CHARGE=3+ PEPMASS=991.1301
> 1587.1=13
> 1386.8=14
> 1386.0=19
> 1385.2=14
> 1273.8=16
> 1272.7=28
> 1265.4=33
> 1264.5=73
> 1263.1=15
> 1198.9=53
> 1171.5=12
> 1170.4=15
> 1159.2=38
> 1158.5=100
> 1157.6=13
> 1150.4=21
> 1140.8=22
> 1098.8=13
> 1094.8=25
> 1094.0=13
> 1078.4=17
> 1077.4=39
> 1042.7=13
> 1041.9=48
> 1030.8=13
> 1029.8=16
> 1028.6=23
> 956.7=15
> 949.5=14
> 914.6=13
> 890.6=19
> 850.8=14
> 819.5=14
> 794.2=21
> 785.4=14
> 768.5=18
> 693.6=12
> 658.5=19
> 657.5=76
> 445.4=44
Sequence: unknown

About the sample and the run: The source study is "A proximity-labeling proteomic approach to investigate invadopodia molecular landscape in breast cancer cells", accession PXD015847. The sample was prepared from Homo sapiens. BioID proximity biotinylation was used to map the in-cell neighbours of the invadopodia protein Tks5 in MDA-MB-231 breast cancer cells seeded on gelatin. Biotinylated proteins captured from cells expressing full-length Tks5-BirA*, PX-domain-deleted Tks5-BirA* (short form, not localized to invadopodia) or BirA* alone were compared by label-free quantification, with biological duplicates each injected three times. Recorded for this sample: strain: MDA-MB-231; material: cells; extract: avidin pulldown of biotinylated proteins. Digestion of the proteins employed trypsin. Spectra from LTQ Orbitrap Velos. Low-resolution MS/MS; allow 0.5 m/z on fragment masses.